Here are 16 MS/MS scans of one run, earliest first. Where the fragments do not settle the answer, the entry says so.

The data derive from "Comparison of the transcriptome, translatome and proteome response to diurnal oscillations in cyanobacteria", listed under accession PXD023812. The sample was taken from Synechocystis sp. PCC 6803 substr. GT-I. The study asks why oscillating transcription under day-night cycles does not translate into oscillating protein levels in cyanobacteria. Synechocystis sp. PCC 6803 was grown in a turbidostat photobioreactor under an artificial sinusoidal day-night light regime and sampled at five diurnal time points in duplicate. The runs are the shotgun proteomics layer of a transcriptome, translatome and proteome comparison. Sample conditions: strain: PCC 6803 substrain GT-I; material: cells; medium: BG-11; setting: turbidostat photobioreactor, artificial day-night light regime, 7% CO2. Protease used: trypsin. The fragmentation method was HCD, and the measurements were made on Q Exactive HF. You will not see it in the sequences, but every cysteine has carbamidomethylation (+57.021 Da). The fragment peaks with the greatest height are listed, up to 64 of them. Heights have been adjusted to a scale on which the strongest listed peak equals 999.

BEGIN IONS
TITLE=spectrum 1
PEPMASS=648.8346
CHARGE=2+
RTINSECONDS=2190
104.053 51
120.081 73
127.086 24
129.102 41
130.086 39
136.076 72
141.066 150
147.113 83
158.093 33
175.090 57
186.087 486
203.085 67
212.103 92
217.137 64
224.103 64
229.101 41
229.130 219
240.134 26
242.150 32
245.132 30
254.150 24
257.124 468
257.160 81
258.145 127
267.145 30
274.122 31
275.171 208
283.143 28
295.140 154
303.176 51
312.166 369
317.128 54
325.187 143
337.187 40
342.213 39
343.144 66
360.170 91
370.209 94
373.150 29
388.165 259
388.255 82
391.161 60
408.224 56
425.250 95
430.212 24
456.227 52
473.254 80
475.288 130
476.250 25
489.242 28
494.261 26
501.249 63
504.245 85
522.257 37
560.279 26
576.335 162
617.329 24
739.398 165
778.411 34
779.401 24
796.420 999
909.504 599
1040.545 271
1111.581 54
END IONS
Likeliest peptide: GGAAMLGYTSIQK (99%)
Backbone bonds with an ion: 10 of 12
Measured neutral mass: 1295.655 Da
Marked peaks:
y1: 147.11
y2: 275.17
y3: 388.26
y4: 475.29
y5: 576.34
y6: 739.40
y7: 796.42
y8: 909.50
y9: 1040.55
y10: 1111.58
b3: 186.09
b4: 257.12
b5: 388.17
b6: 501.25
y1-H2O: 129.10
y1-NH3: 130.09
y2-H2O: 257.16
y2-NH3: 258.15
y7-H2O: 778.41
a3: 158.09
a4: 229.13
a5: 360.17
a6: 473.25
internal AM-CO: 175.09
internal AM: 203.09
internal ML-CO: 217.14
internal IQ: 242.15
internal ML: 245.13
internal AAM: 274.12
Imm-M: 104.05
Imm-Y: 136.08

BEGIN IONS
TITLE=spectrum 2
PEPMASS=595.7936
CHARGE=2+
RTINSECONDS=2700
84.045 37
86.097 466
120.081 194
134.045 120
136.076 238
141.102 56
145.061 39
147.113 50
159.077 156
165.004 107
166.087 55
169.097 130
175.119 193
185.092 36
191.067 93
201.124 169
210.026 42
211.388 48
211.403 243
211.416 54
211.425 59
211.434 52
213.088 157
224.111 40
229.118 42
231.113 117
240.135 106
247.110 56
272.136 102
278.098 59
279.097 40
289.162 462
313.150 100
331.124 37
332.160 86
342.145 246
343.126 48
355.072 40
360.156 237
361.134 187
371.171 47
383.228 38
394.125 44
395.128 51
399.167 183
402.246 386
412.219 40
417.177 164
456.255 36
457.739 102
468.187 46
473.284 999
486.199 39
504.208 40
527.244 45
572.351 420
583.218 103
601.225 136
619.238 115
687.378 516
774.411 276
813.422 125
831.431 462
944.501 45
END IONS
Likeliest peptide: (pyro)-QFTGSDVAINR (99%)
Backbone bonds with an ion: 8 of 10
Measured neutral mass: 1189.573 Da
Marked peaks:
y1: 175.12
y2: 289.16
y3: 402.25
y4: 473.28
y5: 572.35
y6: 687.38
y7: 774.41
y8: 831.43
b3: 360.16
b4: 417.18
b5: 504.21
b6: 619.24
y2-NH3: 272.14
y4-NH3: 456.26
y8-H2O: 813.42
y9-H2O^2: 457.74
b3-H2O: 342.15
b3-NH3: 343.13
b4-H2O: 399.17
b5-H2O: 486.20
b6-H2O: 601.23
a1: 84.05
a2: 231.11
a3: 332.16
internal GS: 145.06
internal TG: 159.08
internal TGSD: 361.13
Imm-L/I: 86.10
Imm-F: 120.08

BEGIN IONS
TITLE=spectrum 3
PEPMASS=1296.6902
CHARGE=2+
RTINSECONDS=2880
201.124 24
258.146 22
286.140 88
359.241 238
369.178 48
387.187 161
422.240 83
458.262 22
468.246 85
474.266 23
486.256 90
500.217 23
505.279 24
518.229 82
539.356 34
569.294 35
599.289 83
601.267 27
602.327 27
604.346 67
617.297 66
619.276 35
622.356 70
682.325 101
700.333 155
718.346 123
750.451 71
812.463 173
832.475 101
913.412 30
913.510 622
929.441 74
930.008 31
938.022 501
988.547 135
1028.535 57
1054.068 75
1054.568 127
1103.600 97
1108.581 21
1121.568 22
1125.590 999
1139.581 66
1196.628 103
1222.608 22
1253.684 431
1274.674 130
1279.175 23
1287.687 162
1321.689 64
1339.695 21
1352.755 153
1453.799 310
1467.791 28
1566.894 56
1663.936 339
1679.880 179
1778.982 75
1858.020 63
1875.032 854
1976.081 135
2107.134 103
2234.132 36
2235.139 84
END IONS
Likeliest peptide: TVGEVMTPNPITVKPDTPLQDAIR (99%)
Backbone bonds with an ion: 18 of 23
Measured neutral mass: 2591.366 Da
Marked peaks:
y3: 359.24
y4: 474.27
y5: 602.33
y7: 812.46
y8: 913.51
y9: 1028.54
y10: 1125.59
y11: 1253.68
y12: 1352.76
y13: 1453.80
y14: 1566.89
y15: 1663.94
y15^2: 832.48
y17: 1875.03
y17^2: 938.02
y18: 1976.08
y18^2: 988.55
y19: 2107.13
y19^2: 1054.07
y20^2: 1103.60
y22^2: 1196.63
b2: 201.12
b3: 258.15
b4: 387.19
b5: 486.26
b6: 617.30
b7: 718.35
b9: 929.44
b11: 1139.58
b13: 1339.70
b14: 1467.79
b16: 1679.88
b21: 2234.13
y17-NH3: 1858.02
b4-H2O: 369.18
b5-H2O: 468.25
b6-H2O: 599.29
b7-H2O: 700.33
b11-H2O: 1121.57
b12-H2O: 1222.61
b13-H2O: 1321.69
a5: 458.26
p-H2O^2: 1287.69
internal VGE: 286.14
internal PNPI: 422.24
internal PITVK: 539.36
internal PNPITV: 622.36
y19^2 iso1: 1054.57
b21 iso1: 2235.14

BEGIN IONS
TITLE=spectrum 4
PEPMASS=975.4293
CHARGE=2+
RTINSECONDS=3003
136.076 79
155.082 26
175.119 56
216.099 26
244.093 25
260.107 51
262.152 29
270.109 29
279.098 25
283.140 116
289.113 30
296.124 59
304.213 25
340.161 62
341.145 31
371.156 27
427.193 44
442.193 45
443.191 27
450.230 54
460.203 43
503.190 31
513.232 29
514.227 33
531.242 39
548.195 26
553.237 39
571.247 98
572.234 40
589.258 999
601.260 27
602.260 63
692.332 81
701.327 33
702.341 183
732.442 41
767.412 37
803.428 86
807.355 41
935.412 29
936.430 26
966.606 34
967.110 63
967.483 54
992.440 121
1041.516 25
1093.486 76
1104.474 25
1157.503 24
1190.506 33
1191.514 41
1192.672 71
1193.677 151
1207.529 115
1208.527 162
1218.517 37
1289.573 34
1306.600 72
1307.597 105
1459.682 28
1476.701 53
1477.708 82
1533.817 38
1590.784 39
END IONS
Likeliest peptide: VCLNDVNCCILPGQGSGS (90%)
Backbone bonds with an ion: 5 of 17
Measured neutral mass: 1948.844 Da
Marked peaks:
y7: 589.26
y8: 702.34
b2: 260.11
b5: 602.26
b6: 701.33
y4-H2O: 289.11
y7-H2O: 571.25
y7-NH3: 572.23
internal PGQ: 283.14
internal PGQG: 340.16
internal PGQGS: 427.19
internal NDVN: 443.19
internal CLND: 503.19
internal NCCI: 548.20

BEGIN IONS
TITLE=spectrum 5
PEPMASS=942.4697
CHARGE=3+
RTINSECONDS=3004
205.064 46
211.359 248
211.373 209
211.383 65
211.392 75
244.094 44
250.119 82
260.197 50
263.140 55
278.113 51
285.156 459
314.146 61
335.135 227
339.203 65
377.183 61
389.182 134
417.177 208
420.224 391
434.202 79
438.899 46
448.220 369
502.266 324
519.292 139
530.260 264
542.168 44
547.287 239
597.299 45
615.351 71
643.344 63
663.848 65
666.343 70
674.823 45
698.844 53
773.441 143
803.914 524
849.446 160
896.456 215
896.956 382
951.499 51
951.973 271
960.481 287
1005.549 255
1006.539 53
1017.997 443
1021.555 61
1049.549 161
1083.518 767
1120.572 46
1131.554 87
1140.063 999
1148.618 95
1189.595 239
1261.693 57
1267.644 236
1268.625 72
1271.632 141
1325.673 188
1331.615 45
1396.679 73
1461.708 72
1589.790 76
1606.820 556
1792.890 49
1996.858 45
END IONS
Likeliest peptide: LGNYVLMDQGQPLEFDRPGASNYLK (99%)
Backbone bonds with an ion: 14 of 24
Measured neutral mass: 2824.387 Da
Marked peaks:
y2: 260.20
y8: 849.45
y9: 1005.55
y10: 1120.57
y11: 1267.64
y12: 1396.68
y12^2: 698.84
y14: 1606.82
y14^2: 803.91
y16^2: 896.46
y17^2: 960.48
y18^2: 1018.00
y19^2: 1083.52
y20^2: 1140.06
y21^2: 1189.60
b3: 285.16
b4: 448.22
b5: 547.29
y4-H2O: 519.29
y14-NH3: 1589.79
y17-NH3^2: 951.97
y20-NH3^2: 1131.55
b5-NH3: 530.26
b6-NH3: 643.34
a4: 420.22
internal DQ: 244.09
internal NY-CO: 250.12
internal YV: 263.14
internal NY: 278.11
internal QGQ: 314.15
internal GNY: 335.14
internal QPL: 339.20
internal NYV: 377.18
internal GNYV: 434.20
y16^2 iso1: 896.96

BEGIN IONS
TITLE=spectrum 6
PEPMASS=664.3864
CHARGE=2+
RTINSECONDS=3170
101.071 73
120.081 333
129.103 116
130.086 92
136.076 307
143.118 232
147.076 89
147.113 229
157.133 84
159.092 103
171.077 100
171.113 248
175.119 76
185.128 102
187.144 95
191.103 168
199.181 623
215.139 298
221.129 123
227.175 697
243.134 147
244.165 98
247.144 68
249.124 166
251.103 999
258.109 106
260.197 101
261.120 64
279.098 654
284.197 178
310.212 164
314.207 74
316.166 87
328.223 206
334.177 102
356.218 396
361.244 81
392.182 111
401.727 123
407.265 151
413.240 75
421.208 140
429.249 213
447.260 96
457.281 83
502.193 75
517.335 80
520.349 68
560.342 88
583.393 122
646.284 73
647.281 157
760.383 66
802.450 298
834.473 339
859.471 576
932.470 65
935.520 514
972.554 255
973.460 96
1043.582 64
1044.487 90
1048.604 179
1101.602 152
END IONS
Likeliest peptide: LLEIGPGMGVLTK (98%)
Backbone bonds with an ion: 7 of 12
Measured neutral mass: 1326.758 Da
Marked peaks:
y1: 147.11
y3: 361.24
y5: 517.34
y8: 802.45
y8^2: 401.73
y9: 859.47
y10: 972.55
y11: 1101.60
b2: 227.18
b3: 356.22
y1-H2O: 129.10
y1-NH3: 130.09
a2: 199.18
a3: 328.22
internal VLT: 314.21
internal LEIG: 413.24
Apparently also in the isolation window: DYLTGQEIFLK [z=2] - y2 260.20, b2 279.10, b3 392.18, y3 407.27, y4 520.35, y7 834.47, y8 935.52, y9 1048.60

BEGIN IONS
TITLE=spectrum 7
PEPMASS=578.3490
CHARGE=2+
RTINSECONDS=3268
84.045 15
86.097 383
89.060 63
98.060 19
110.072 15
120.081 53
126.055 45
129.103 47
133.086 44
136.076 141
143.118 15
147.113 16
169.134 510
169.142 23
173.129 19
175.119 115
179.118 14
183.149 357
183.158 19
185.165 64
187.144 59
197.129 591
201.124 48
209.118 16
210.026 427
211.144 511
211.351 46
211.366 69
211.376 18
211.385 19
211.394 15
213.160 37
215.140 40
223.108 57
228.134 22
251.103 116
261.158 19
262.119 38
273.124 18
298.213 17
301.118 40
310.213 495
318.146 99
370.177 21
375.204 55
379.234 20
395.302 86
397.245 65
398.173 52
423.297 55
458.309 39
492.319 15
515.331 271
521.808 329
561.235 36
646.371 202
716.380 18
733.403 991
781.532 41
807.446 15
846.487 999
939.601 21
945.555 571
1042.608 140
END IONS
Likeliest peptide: LPVISMGGILR (99%)
Backbone bonds with an ion: 8 of 10
Measured neutral mass: 1154.683 Da
Marked peaks:
y1: 175.12
y4: 458.31
y5: 515.33
y6: 646.37
y7: 733.40
y8: 846.49
y9: 945.56
y10: 1042.61
y10^2: 521.81
b2: 211.14
b3: 310.21
b4: 423.30
y7-NH3: 716.38
b5-H2O: 492.32
a2: 183.15
a4: 395.30
internal PV-CO: 169.13
internal IS-CO: 173.13
internal VI-CO: 185.17
internal PV: 197.13
internal IS: 201.12
internal VI: 213.16
internal GGI: 228.13
internal PVIS: 397.25
Imm-L/I: 86.10

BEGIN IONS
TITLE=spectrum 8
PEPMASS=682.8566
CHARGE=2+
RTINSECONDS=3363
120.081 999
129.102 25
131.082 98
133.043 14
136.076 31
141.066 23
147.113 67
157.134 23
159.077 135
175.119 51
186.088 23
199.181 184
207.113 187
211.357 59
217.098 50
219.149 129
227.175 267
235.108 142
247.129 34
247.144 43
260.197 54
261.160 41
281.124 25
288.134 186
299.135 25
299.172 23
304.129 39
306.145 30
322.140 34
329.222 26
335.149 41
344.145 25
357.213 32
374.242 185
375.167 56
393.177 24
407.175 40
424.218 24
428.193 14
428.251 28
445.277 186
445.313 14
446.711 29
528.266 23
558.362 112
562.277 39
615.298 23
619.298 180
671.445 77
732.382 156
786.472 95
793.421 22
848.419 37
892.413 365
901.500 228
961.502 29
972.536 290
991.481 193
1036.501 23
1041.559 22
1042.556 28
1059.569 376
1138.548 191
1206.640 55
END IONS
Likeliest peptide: ASFSADDLLANLK (99%)
Backbone bonds with an ion: 11 of 12
Measured neutral mass: 1363.699 Da
Marked peaks:
y1: 147.11
y2: 260.20
y3: 374.24
y4: 445.28
y5: 558.36
y6: 671.45
y7: 786.47
y8: 901.50
y9: 972.54
y10: 1059.57
y11: 1206.64
b2: 159.08
b3: 306.15
b4: 393.18
b10: 991.48
y1-H2O: 129.10
y3-NH3: 357.21
y4-NH3: 428.25
y10-H2O: 1041.56
b2-H2O: 141.07
b3-H2O: 288.13
b4-H2O: 375.17
a2: 131.08
internal AN: 186.09
internal LL-CO: 199.18
internal SF-CO: 207.11
internal SF-H2O: 217.10
internal LL: 227.18
internal SF: 235.11
internal LAN: 299.17
internal SFS-H2O: 304.13
internal SFS: 322.14
internal DDL: 344.15
Imm-F: 120.08
y10-H2O iso1: 1042.56

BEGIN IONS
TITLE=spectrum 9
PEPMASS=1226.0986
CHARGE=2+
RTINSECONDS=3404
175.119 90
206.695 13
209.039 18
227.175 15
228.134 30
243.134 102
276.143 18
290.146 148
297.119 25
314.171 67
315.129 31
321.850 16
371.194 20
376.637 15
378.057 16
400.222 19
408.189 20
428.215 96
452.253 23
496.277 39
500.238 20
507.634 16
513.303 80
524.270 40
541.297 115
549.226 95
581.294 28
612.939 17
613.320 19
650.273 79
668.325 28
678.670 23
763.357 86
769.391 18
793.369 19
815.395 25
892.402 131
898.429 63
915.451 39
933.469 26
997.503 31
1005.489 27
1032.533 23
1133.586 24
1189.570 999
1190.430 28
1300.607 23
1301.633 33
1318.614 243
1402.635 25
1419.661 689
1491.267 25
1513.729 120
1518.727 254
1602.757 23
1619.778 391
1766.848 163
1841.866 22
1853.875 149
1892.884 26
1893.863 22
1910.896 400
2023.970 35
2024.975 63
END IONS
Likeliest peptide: LEANLGSFTVTEPSIELTSGDDR (99%)
Backbone bonds with an ion: 18 of 22
Measured neutral mass: 2450.183 Da
Marked peaks:
y1: 175.12
y2: 290.15
y5: 549.23
y6: 650.27
y7: 763.36
y8: 892.40
y9: 1005.49
y11: 1189.57
y12: 1318.61
y13: 1419.66
y14: 1518.73
y15: 1619.78
y16: 1766.85
y17: 1853.88
y18: 1910.90
y19: 2023.97
b2: 243.13
b3: 314.17
b4: 428.22
b5: 541.30
b9: 933.47
b10: 1032.53
b11: 1133.59
y12-H2O: 1300.61
y13-NH3: 1402.64
y15-NH3: 1602.76
y18-H2O: 1892.88
y18-NH3: 1893.86
b5-NH3: 524.27
b6-NH3: 581.29
b7-NH3: 668.33
b8-NH3: 815.40
b9-H2O: 915.45
a4: 400.22
a5: 513.30
internal NL: 228.13
internal EAN-H2O: 297.12
internal EAN: 315.13
y19 iso1: 2024.98

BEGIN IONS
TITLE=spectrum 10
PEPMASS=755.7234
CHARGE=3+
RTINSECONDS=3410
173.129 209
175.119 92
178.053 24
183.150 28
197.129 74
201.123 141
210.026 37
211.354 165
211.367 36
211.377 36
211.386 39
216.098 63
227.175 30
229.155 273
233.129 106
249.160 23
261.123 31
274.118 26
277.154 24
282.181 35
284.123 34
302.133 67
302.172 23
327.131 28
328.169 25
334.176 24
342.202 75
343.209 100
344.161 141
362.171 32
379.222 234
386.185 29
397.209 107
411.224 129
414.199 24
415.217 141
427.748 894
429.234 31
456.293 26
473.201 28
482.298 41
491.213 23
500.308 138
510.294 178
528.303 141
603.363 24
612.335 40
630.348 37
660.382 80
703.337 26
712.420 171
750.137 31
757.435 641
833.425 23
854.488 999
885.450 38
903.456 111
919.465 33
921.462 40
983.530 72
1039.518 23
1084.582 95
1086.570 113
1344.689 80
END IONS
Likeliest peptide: TVTSQLGSFPYTEPPGFLPAR (99%)
Backbone bonds with an ion: 13 of 20
Measured neutral mass: 2264.148 Da
Marked peaks:
y1: 175.12
y3: 343.21
y4: 456.29
y5: 603.36
y6: 660.38
y7: 757.44
y7^2: 379.22
y8: 854.49
y8^2: 427.75
y9: 983.53
y10: 1084.58
y12: 1344.69
b2: 201.12
b3: 302.17
b6: 630.35
b9: 921.46
b6-H2O: 612.34
b9-H2O: 903.46
a2: 173.13
internal SQ: 216.10
internal PY-CO: 233.13
internal PY: 261.12
internal LPA: 282.18
internal PYT-H2O: 344.16
internal PYT: 362.17
internal PYTE: 491.21

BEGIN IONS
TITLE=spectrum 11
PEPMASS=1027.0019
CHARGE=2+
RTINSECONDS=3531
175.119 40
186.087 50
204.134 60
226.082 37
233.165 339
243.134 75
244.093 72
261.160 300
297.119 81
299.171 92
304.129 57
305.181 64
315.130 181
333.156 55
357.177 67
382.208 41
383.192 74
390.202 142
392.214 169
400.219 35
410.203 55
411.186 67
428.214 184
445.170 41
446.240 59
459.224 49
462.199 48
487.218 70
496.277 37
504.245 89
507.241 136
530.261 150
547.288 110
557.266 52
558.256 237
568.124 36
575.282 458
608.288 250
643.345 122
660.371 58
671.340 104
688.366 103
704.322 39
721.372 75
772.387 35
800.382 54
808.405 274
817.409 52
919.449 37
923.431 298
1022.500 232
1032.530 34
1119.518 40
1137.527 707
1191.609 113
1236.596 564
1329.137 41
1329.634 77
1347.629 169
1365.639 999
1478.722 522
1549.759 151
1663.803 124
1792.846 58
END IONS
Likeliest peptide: FLENAIEVDVDSLTDSTGK (99%)
Backbone bonds with an ion: 16 of 18
Measured neutral mass: 2051.989 Da
Marked peaks:
y2: 204.13
y3: 305.18
y4: 392.21
y5: 507.24
y6: 608.29
y7: 721.37
y8: 808.41
y9: 923.43
y10: 1022.50
y11: 1137.53
y12: 1236.60
y13: 1365.64
y14: 1478.72
y15: 1549.76
y16: 1663.80
y17: 1792.85
b2: 261.16
b3: 390.20
b4: 504.25
b5: 575.28
b6: 688.37
b7: 817.41
y11-H2O: 1119.52
y13-H2O: 1347.63
b4-NH3: 487.22
b5-NH3: 558.26
b6-NH3: 671.34
b7-NH3: 800.38
a2: 233.17
a5: 547.29
a6: 660.37
internal NA: 186.09
internal EN-H2O: 226.08
internal LE: 243.13
internal EN: 244.09
internal ENA-H2O: 297.12
internal NAI: 299.17
internal ENA: 315.13
internal LEN: 357.18
internal LENA: 428.21

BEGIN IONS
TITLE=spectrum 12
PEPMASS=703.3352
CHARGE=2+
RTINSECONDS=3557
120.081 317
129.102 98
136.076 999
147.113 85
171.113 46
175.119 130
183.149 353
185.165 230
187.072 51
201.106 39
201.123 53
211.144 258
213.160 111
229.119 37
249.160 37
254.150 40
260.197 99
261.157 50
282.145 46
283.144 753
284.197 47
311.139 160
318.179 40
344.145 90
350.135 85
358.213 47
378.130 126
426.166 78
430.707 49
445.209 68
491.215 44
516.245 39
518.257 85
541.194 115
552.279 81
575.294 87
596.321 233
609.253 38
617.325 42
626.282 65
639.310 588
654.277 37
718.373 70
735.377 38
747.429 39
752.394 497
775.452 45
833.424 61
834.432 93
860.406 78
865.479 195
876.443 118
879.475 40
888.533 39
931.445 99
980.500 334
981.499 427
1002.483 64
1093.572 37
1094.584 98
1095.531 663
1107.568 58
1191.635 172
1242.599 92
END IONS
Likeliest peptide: YFDDLISTFER (99%)
Backbone bonds with an ion: 8 of 10
Measured neutral mass: 1404.656 Da
Marked peaks:
y1: 175.12
y4: 552.28
y5: 639.31
y6: 752.39
y7: 865.48
y8: 980.50
y9: 1095.53
y10: 1242.60
b2: 311.14
b3: 426.17
b4: 541.19
b5: 654.28
a2: 283.14
a5: 626.28
internal IS: 201.12
internal DL: 229.12
internal DDL: 344.15
internal FDD: 378.13
internal FDDL: 491.22
Imm-F: 120.08
Imm-Y: 136.08

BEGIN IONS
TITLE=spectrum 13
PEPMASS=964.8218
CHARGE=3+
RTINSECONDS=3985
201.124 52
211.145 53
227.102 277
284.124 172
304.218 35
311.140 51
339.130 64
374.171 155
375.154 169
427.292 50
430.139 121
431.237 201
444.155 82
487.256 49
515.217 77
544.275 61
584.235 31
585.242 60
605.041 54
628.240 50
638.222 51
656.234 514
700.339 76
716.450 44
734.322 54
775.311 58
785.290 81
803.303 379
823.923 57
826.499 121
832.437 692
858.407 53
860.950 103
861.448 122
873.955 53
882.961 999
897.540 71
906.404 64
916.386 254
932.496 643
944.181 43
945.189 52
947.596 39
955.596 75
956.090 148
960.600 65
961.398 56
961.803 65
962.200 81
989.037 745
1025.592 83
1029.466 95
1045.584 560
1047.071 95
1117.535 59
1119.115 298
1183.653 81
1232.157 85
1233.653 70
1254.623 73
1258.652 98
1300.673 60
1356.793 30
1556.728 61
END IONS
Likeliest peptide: (pyro)-QTCGPEFLLVTPGVRPLWSAPGDQQR (90%)
Backbone bonds with an ion: 11 of 25
Measured neutral mass: 2891.444 Da
Marked peaks:
y3: 431.24
y6: 700.34
y8: 858.41
y11: 1254.62
y15^2: 832.44
y16^2: 882.96
y17^2: 932.50
y18^2: 989.04
y19^2: 1045.58
y20^2: 1119.12
y22^2: 1232.16
b4: 430.14
b6: 656.23
b7: 803.30
b8: 916.39
b9: 1029.47
y15-NH3^2: 823.92
y16-H2O^2: 873.96
b6-H2O: 638.22
b7-H2O: 785.29
a6: 628.24
a7: 775.31
internal VT: 201.12
internal PL: 211.15
internal PE: 227.10
internal GPE: 284.12
internal PEF: 374.17
internal LLVT: 427.29
internal CGPE: 444.16
internal PEFL: 487.26

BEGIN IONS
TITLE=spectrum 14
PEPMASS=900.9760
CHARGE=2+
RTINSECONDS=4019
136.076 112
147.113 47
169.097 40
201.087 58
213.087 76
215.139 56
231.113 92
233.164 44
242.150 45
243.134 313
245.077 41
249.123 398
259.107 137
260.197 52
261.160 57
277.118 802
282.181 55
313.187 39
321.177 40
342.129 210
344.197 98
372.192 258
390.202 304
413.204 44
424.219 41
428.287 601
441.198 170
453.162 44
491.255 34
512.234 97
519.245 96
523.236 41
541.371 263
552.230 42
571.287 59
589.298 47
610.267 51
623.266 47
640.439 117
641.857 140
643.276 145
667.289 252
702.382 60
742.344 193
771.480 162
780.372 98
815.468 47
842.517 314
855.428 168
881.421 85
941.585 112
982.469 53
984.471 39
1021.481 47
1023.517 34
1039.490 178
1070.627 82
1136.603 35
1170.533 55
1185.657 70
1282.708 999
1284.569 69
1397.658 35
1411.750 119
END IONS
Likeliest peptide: EFLEPDEVAMVLPALK (99%)
Backbone bonds with an ion: 13 of 15
Measured neutral mass: 1799.937 Da
Marked peaks:
y1: 147.11
y2: 260.20
y4: 428.29
y5: 541.37
y6: 640.44
y7: 771.48
y8: 842.52
y9: 941.59
y10: 1070.63
y11: 1185.66
y12: 1282.71
y12^2: 641.86
y13: 1411.75
b2: 277.12
b3: 390.20
b4: 519.25
b2-H2O: 259.11
b3-H2O: 372.19
a2: 249.12
internal PA: 169.10
internal PD: 213.09
internal LE-CO: 215.14
internal FL-CO: 233.16
internal LE: 243.13
internal DE: 245.08
internal FL: 261.16
internal LPA: 282.18
internal EPD: 342.13
internal PDEV: 441.20
internal PDEVA: 512.23
internal PDEVAM: 643.28
Apparently also in the isolation window: EALQFLLAQQYLNMGTTIGSSDSSK [z=3] - b2 201.09, y3 321.18, y5 523.24, b5 589.30, y6 610.27, y7 667.29, b6 702.38, y8 780.37, b7 815.47, y9 881.42, y10 982.47, y11 1039.49, y12 1170.53, y13 1284.57, y14 1397.66

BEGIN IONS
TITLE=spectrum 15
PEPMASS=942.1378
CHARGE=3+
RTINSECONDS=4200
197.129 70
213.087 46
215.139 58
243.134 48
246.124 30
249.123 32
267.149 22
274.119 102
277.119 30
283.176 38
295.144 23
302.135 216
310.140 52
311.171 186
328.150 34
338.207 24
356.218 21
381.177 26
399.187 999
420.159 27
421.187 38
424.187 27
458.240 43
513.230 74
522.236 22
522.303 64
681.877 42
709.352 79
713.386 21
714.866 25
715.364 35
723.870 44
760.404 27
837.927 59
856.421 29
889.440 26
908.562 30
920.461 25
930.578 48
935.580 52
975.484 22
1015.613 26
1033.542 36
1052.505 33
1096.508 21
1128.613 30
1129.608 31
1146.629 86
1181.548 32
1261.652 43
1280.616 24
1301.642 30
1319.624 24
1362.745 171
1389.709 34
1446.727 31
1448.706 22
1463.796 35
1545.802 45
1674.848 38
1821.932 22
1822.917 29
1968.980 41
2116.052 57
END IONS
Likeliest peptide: EILANNQHLIDQGVEFFFPVNPPDA (99%)
Backbone bonds with an ion: 15 of 24
Measured neutral mass: 2823.392 Da
Marked peaks:
y3: 302.14
y4: 399.19
y5: 513.23
y7: 709.35
y8: 856.42
b2: 243.13
b3: 356.22
b8: 920.46
b9: 1033.54
b10: 1146.63
b11: 1261.65
b12: 1389.71
b13: 1446.73
b13^2: 723.87
b14: 1545.80
b15: 1674.85
b15^2: 837.93
b17: 1968.98
b18: 2116.05
y4-H2O: 381.18
b3-H2O: 338.21
b10-H2O: 1128.61
b10-NH3: 1129.61
b13-H2O^2: 714.87
b13-NH3^2: 715.36
a2: 215.14
internal PV: 197.13
internal PD: 213.09
internal EF-CO: 249.12
internal FF-CO: 267.15
internal EF: 277.12
internal FF: 295.14
internal PPD: 310.14
internal PVN: 311.17
internal EFF: 424.19
internal FPVN: 458.24

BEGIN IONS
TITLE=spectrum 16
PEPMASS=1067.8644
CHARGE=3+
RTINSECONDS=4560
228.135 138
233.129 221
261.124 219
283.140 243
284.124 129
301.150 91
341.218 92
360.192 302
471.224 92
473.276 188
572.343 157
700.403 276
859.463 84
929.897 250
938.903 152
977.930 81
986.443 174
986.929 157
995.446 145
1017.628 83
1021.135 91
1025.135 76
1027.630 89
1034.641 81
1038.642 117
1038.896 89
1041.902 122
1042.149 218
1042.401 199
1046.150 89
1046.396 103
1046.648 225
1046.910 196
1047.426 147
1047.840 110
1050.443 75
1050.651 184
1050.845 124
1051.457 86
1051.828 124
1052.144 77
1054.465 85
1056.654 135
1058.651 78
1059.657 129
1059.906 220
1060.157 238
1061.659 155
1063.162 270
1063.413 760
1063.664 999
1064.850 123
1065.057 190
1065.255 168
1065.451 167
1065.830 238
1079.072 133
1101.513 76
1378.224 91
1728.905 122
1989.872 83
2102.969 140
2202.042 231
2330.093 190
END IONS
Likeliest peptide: ELTDWNDDPEREFQTLIVQPYVLVQPG (60%)
Measured neutral mass: 3200.571 Da
Marked peaks:
y3: 301.15
b15^2: 938.90
b16: 1989.87
b16^2: 995.45
b17: 2102.97
b18: 2202.04
b18^2: 1101.51
b19: 2330.09
y3-H2O: 283.14
y3-NH3: 284.12
b15-H2O^2: 929.90
b16-H2O^2: 986.44
b16-NH3^2: 986.93